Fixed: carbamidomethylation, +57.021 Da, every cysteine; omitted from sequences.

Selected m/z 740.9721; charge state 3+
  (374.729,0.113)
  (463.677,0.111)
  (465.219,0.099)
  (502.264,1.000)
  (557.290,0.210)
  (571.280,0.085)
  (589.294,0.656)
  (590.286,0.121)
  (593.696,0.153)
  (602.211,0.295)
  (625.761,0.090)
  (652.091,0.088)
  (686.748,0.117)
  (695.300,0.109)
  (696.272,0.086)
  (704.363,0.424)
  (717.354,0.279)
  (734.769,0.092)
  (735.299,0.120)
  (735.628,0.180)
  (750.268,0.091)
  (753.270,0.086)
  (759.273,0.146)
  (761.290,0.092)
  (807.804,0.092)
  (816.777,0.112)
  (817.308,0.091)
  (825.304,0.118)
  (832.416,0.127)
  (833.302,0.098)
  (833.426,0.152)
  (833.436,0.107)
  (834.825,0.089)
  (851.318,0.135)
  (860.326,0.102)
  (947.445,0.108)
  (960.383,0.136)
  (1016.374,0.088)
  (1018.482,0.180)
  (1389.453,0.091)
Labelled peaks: y4 (502.264) | y5 +S (589.294) | y6 +Q (717.354) | y7 +Y(+79.97) (960.383) | y8^2+ +Y(+79.97) (602.211) | y10 +DA (1389.453) | y11^2+ +Q (759.273) | b5 (557.290) | b6 +F (704.363) | b7 +Q (832.416) | b8 +D (947.445) | b9 +A (1018.482) | b13^2+ (860.326) | y5-H2O (571.280) | y8-NH3^2+ (593.696) | y11-H2O^2+ (750.268) | b8-H2O^2+ (465.219) | b12-H2O^2+ (807.804) | b13-H2O^2+ (851.318) | prec-NH3^3+ (735.299) | prec-NH3^3+ isotope (735.628)
Peptide call: KAEDLFQDAY(+79.97)Y(+79.97)QSPETR
Probability: 99%
Runners-up: nothing close
Theoretical neutral mass: 2219.8814 Da | Intensity explained: 71% | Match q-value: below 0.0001 | Protein match: Probable bifunctional dTTP/UTP pyrophosphatase/methyltransferase protein (ASMTL, O95671) | Protein's organism: Homo sapiens | Precursor neutral mass: 2219.894 Da | Order not fixed by the main ion series: K1-L5, P14-R17

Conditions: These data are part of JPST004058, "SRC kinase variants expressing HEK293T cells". Sampled organism(s): Homo sapiens. Experimental condition: strain: HEK293T; material: cell lysate; extract: TiO2 phosphopeptide enrichment. Protease for the digest: trypsin.